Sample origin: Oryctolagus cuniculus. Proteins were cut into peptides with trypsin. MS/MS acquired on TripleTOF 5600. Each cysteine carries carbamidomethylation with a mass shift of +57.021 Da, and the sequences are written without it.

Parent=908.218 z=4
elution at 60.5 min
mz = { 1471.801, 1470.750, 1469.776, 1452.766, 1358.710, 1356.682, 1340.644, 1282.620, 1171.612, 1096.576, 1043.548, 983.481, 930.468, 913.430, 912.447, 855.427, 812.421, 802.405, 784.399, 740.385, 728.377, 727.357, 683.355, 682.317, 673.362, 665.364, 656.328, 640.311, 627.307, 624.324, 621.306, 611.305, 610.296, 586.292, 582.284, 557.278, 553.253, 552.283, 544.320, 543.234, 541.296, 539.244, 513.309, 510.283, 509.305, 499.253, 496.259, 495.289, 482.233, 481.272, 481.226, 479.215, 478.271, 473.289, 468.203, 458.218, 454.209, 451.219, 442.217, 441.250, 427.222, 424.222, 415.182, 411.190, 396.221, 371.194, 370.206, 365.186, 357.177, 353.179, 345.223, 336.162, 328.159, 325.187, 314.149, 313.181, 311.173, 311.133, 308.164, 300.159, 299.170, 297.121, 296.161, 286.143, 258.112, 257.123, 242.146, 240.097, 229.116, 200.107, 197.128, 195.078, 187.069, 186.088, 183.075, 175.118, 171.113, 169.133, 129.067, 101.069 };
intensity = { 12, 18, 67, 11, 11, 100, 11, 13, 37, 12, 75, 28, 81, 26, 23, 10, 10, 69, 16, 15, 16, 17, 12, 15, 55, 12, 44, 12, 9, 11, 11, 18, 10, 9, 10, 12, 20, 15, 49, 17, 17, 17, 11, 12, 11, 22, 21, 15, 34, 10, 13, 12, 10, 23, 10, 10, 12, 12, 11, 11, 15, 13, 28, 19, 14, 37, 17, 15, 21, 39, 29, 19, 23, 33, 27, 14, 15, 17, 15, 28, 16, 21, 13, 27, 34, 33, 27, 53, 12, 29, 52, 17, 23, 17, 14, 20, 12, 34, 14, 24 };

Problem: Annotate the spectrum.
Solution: [(175.12, "y1"), (345.22, "y3"), (473.29, "y4"), (544.32, "y5"), (673.36, "y6"), (802.41, "y7"), (930.47, "y8"), (1043.55, "y9"), (1171.61, "y10"), (1356.68, "y12"), (1469.78, "y13"), (187.07, "b2"), (286.14, "b3"), (415.18, "b4"), (543.23, "b5"), (656.33, "b6"), (727.36, "b7"), (855.43, "b8"), (983.48, "b9"), (1096.58, "b10"), (1282.62, "b12"), (784.40, "y7-H2O"), (912.45, "y8-H2O"), (913.43, "y8-NH3"), (1452.77, "y13-NH3"), (169.13, "PV-CO internal"), (171.11, "GL internal"), (186.09, "QG internal"), (197.13, "PV internal"), (257.12, "QQ internal"), (299.17, "LGQ internal"), (311.17, "NPV internal"), (328.16, "AQQ internal"), (353.18, "EQL-H2O internal"), (357.18, "VEQ internal"), (370.21, "QQL internal"), (371.19, "EQL internal"), (495.29, "PVLGQ internal"), (499.25, "QQLE internal")]

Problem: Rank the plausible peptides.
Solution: ADVEQLAQQLEGLAQAQGNPVLGQQLQEEAQGLR
Conf.: 99%

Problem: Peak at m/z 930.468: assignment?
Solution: m/z 930.468 is labelled y8, which refers to the last 8 residues (QEEAQGLR), charge 1+.

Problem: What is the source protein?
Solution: Prominin 2 (PROM2, G1SMB9), residues 633 to 666.